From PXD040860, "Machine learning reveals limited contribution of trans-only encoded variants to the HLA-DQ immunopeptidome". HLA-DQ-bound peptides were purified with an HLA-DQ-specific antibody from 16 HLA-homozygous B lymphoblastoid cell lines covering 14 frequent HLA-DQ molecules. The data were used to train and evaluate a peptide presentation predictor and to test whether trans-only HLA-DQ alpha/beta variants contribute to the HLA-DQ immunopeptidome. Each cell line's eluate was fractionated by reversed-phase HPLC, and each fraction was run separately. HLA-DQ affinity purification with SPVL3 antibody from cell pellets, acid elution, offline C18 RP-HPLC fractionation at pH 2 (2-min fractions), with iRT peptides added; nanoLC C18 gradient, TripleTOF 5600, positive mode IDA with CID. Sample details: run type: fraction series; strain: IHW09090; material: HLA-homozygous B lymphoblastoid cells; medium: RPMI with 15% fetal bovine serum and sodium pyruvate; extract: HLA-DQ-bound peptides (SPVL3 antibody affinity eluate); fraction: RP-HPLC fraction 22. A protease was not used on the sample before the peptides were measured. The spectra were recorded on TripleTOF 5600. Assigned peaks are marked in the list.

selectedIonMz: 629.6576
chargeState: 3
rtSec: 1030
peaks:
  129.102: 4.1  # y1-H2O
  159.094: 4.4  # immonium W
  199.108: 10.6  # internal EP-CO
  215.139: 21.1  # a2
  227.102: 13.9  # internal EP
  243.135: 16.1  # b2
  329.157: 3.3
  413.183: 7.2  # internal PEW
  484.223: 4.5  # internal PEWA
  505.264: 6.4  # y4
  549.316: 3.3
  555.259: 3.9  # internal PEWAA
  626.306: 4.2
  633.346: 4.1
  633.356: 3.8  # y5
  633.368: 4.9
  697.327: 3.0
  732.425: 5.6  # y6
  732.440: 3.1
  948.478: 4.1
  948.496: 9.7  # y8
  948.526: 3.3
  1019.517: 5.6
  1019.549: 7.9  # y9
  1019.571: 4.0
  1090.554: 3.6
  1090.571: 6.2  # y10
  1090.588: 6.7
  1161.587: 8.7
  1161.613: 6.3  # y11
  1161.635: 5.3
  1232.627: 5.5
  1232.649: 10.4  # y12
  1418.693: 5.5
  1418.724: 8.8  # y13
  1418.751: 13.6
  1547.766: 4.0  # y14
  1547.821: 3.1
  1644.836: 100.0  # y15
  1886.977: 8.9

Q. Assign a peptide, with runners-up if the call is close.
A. LEPEWAAAASEVKEQTK - 0.99

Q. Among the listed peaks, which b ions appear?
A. b2.

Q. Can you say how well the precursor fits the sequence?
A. Theoretical m/z = 629.6547, thus error = +4.7 ppm.

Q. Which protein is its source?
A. Protein disulfide-isomerase A6 (PDIA6, Q15084), residues 196 to 212.

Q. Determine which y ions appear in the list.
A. y4, y5, y6, y8, y9, y10, y11, y12, y13, y14 and y15.